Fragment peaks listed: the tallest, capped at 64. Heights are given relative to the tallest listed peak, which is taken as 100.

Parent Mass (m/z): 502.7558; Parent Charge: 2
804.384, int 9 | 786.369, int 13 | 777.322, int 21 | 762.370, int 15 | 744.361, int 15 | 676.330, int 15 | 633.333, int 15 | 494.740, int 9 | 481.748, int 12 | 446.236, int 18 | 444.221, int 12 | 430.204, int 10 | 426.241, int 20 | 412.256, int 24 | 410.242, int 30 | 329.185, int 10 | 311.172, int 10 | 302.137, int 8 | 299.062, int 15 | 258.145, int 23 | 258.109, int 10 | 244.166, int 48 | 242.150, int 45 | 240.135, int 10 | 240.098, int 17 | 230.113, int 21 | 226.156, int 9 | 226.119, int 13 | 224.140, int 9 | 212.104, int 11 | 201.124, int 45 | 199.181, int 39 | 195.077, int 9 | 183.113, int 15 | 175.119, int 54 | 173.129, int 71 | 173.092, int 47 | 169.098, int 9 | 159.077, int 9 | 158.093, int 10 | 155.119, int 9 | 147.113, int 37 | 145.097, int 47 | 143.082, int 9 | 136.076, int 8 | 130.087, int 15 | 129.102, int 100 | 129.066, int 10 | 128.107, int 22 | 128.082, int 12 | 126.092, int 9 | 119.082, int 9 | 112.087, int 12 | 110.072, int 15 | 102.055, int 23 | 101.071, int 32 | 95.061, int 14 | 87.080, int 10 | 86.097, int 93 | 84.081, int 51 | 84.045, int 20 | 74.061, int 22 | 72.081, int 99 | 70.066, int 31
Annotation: 70.066 is P immonium; 72.081 is V immonium; 74.061 is T immonium; 84.045 is Q-NH3 immonium; 84.081 is K-NH3 immonium; 101.071 is Q immonium; 129.102 is y1-H2O; 130.087 is y1-NH3; 147.113 is y1; 173.129 is a2; 183.113 is b2-H2O; 201.124 is b2; 226.156 is y2-H2O; 244.166 is y2; 311.172 is b3-H2O; 329.185 is b3; 412.256 is y4; 444.221 is y8-H2O 2+; 676.330 is y6
Call: VTQM[Dioxidation]TPAPK (90%)
Modifications: dioxidation on M4; Theoretical neutral mass: 1003.5008 Da; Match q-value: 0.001; Protein: Large ribosomal subunit protein eL36B (RPL36B, O14455); Species: Saccharomyces cerevisiae; Order taken from the database: V1-T2, M4-T5, P6-A7

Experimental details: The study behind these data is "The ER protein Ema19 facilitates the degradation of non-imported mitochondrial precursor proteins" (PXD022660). Species in the dataset: Chlamydomonas reinhardtii and Saccharomyces cerevisiae. The sample: material: cell lysate; medium: full medium with 2% glucose; extract: GFP-Trap co-immunoprecipitation, on-bead tryptic digest. The protein sample was treated with trypsin for digestion. Acquisition was done on Q Exactive HF. Note that fragments of known charge are reported as if singly charged.